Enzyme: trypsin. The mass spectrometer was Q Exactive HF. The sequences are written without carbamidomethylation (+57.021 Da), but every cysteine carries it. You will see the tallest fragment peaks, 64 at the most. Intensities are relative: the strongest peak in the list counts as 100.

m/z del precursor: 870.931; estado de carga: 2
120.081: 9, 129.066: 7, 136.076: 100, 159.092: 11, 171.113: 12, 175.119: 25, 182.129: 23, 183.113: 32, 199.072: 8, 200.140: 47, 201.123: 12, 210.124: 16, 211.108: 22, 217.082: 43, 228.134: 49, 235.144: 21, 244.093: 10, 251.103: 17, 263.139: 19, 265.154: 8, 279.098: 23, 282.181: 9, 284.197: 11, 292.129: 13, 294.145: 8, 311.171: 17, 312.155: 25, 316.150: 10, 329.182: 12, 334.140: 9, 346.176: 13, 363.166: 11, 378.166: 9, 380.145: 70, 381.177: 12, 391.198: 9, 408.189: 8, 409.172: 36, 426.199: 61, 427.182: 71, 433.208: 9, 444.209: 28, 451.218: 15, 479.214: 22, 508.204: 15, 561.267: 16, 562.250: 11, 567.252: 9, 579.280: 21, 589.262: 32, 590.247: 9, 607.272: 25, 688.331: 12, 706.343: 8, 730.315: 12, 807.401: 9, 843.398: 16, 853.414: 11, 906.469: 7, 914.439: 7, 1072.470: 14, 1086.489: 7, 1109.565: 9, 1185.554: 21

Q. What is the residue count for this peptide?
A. 14 residues.

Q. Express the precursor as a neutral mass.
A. 1739.847 Da [(m/z − 1.00728) × 2].

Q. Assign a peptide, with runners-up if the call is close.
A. LSVQQLNDLYYNDR (95%)

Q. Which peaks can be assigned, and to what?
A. 175.119 [y1], 567.252 [y4], 730.315 [y5], 843.398 [y6], 1072.470 [y8], 1185.554 [y9], 201.123 [b2], 183.113 [b2-H2O], 282.181 [b3-H2O], 136.076 [immonium Y]